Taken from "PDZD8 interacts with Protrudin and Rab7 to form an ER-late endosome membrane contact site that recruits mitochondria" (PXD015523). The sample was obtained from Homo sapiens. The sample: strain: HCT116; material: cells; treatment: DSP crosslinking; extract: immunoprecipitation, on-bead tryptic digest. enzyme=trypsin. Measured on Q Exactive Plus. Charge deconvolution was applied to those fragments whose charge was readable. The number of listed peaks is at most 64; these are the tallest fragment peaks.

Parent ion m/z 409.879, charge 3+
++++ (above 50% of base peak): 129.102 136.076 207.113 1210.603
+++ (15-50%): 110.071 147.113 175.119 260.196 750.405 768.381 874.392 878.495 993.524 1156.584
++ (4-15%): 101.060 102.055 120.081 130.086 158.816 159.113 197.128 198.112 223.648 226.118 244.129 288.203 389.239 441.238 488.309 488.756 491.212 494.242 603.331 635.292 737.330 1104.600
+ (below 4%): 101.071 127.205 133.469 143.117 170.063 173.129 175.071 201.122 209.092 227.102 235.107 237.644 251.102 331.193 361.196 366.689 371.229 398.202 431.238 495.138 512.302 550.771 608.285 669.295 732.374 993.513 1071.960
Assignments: 147.113: y1 +K, 260.196: y2 +I, 389.239: y3 +E, 488.309: y4 +V, 603.331: y5 +D, 750.405: y6 +F, 878.495: y7 +K, 993.524: y8 +D, 1156.584: y9 +Y, 235.107: b2 +AY, 129.102: y1-H2O, 130.086: y1-NH3, 371.229: y3-H2O, 431.238: y7-NH3^2+, 488.756: y8-NH3^2+, 207.113: a2, 244.129: int(DK), 491.212: int(FDVE), 102.055: immonium E, 120.081: immonium F, 136.076: immonium Y
Peptide: AYDKFDVEIK
Confidence in the match: 99%
Alternatives: none
Modified residues: none
Elemental formula: C57H86N12O18
Intensity explained: 62%
Cleavages seen: 9 of 9
Protein match: Intermembrane lipid transfer protein VPS13C (VPS13C, Q709C8)
Measured neutral mass: 1226.615 Da
Stretches of unproven order: none